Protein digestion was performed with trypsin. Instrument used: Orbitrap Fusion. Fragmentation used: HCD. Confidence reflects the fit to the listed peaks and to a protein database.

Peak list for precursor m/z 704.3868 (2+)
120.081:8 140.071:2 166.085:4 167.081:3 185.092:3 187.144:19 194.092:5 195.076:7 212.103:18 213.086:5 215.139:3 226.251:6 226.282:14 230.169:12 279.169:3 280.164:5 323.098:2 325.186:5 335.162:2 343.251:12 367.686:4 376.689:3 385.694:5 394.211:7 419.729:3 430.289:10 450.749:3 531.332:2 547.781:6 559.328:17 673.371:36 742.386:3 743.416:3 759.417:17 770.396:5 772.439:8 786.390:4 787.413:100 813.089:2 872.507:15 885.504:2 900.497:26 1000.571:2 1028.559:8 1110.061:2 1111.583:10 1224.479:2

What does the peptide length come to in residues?
10 residues long.

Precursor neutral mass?
Taking the proton mass 1.00728 off the m/z and then multiplying by 2 gives 1406.759 Da.

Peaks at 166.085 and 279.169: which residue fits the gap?
Measured gap 113.084 versus residue mass 113.084: a match to leucine or isoleucine (L/I).

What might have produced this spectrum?
(tmt)-LSENNIQTIF
Confidence in the match: confident, 99%
Alternatives: none

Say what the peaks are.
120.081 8 imm(F)
140.071 2 none
166.085 4 y1
167.081 3 none
185.092 3 none
187.144 19 TI-CO internal
194.092 5 none
195.076 7 none
212.103 18 none
213.086 5 none
215.139 3 TI internal
226.251 6 none
226.282 14 none
230.169 12 whole tag
279.169 3 y2
280.164 5 none
323.098 2 none
325.186 5 none
335.162 2 none
343.251 12 b1
367.686 4 none
376.689 3 none
385.694 5 none
394.211 7 none
419.729 3 none
430.289 10 b2
450.749 3 none
531.332 2 a3
547.781 6 none
559.328 17 b3
673.371 36 b4
742.386 3 none
743.416 3 none
759.417 17 a5
770.396 5 none
772.439 8 none
786.390 4 none
787.413 100 b5
813.089 2 none
872.507 15 a6
885.504 2 none
900.497 26 b6
1000.571 2 none
1028.559 8 b7
1110.061 2 none
1111.583 10 b8-H2O
1224.479 2 none

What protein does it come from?
Integrin beta-1 (ITGB1, P05556), residues 326 to 335.

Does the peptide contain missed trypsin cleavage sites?
There are none.

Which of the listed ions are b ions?
b1, b2, b3, b4, b5, b6 and b7.

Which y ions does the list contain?
y1 and y2.